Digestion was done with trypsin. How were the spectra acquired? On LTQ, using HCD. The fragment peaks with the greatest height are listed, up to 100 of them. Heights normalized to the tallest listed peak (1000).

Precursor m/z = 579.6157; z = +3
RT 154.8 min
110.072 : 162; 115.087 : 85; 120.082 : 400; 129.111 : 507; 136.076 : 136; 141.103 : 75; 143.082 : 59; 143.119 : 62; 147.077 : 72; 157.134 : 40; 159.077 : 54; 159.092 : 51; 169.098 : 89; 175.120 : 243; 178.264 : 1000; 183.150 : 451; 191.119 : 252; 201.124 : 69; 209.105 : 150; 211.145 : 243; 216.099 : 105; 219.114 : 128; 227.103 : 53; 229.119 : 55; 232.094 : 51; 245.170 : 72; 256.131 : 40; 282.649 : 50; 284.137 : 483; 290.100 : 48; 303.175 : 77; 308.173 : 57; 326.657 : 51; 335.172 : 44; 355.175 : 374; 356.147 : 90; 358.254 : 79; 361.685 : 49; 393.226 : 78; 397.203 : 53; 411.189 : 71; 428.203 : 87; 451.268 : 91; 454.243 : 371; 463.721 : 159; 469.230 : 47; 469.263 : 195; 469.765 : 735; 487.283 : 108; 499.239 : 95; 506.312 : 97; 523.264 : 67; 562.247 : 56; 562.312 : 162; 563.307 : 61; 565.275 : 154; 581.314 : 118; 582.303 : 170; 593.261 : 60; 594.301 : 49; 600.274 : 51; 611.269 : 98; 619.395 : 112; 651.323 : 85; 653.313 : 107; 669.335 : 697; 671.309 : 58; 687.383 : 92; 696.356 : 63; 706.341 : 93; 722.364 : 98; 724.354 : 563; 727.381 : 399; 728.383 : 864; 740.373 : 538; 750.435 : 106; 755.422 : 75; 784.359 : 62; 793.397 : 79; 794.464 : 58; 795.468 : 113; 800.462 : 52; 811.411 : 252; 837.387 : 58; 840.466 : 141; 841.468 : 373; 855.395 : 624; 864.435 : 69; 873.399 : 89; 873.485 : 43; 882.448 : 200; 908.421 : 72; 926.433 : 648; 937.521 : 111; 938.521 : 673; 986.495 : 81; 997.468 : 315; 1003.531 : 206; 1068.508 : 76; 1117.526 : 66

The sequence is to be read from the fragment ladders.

The precursor's neutral mass is 1735.825 Da, given m/z 579.6157 and charge 3+.

y series, C-terminal end first, starting from the mass of water plus a proton (19.018):
y1 147.077: +128.059 = Q
y2 284.137: +137.060 = H
y3 355.175: +71.038 = A
y4 454.243: +99.068 = V
y5 582.303: +128.060 = Q
y6 669.335: +87.032 = S
y7 740.373: +71.038 = A
y8 811.411: +71.038 = A
y9 882.448: +71.037 = A
Between the last y ion and the whole peptide (MH+): 854.38 = an open gap

b ladder, starting at 1.007 for a proton, read from the N-terminus:
b2 169.098: +168.091 = possibly A + P
b3 256.131: +87.033 = S
b? 611.269: +355.138 = an open gap
b? 724.354: +113.085 = L/I
b? 855.395: +131.041 = M
b? 926.433: +71.038 = A
b? 997.468: +71.035 = A
b? 1068.508: +71.040 = A

Partial sequence: [gap 168.091]S[gap 355.138]LMAAASQVAHQ. Read L as L or I.

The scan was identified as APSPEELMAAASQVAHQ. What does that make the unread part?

AP accounts for the 168.091 gap (calc. 168.090).
PEE accounts for the 355.138 gap (calc. 355.138).
Calculated mass 1735.820 Da; observed 1735.825 Da.

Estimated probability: 99%
Ions assigned: {"147.077": "y1", "284.137": "y2", "355.175": "y3", "454.243": "y4", "582.303": "y5", "669.335": "y6", "335.172": "y6^2", "740.373": "y7", "811.411": "y8", "882.448": "y9", "169.098": "b2", "256.131": "b3", "611.269": "b6", "724.354": "b7", "855.395": "b8", "926.433": "b9", "997.468": "b10", "1068.508": "b11", "219.114": "y4-17^2", "565.275": "y5-17", "651.323": "y6-18", "326.657": "y6-17^2", "722.364": "y7-18", "361.685": "y7-18^2", "793.397": "y8-18", "397.203": "y8-18^2", "864.435": "y9-18", "593.261": "b6-18", "706.341": "b7-18", "837.387": "b8-18", "908.421": "b9-18", "141.103": "a2", "696.356": "a7", "308.173": "internal VAH", "356.147": "internal PEE", "411.189": "internal PSPE", "469.230": "internal PEEL", "600.274": "internal PEELM", "653.313": "internal PSPEEL", "671.309": "internal PEELMA", "110.072": "imm H"}
Likely also present: FAPLFELYR (2+, m/z 578.32): y1 175.120, y3 451.268, y5 727.381, y6 840.466, y7 937.521